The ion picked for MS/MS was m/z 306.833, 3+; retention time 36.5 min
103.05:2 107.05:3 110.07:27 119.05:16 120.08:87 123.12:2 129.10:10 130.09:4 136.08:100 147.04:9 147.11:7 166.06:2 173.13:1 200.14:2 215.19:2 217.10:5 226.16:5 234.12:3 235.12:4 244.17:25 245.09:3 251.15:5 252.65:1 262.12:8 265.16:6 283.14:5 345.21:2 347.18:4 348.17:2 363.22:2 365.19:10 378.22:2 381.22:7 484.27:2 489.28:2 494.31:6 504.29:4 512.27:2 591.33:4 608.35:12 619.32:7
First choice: YFNIHPK 99%
Share of listed intensity explained: 81%
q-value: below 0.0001
Source protein: Pleckstrin homology domain-containing family D member 1 (Plekhd1, B2RPU2)
Residues: 75-81
Species: Mus musculus
Measured neutral mass: 917.477 Da
Residues whose order the peaks leave open: none
Annotated peaks: 110.07 [Imm-H]; 120.08 [Imm-F]; 129.10 [y1-H2O]; 130.09 [y1-NH3]; 136.08 [Imm-Y]; 147.11 [y1]; 226.16 [y2-H2O]; 234.12 [int FN-CO]; 235.12 [int HP]; 244.17 [y2]; 251.15 [int IH]; 262.12 [int FN]; 283.14 [a2]; 363.22 [y3-H2O]; 365.19 [int NIH]; 378.22 [y6++]; 381.22 [y3]; 494.31 [y4]; 591.33 [y5-NH3]; 608.35 [y5]

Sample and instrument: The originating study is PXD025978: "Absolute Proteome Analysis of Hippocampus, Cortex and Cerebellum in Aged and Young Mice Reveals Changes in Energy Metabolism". In terms of species, the sample is from Mus musculus. Conditions of this sample: strain: C57BL/10J; extract: SDS lysate, MED FASP LysC and trypsin digest. The digest was prepared with trypsin. Mass spectrometer Q Exactive HF, fragmentation HCD.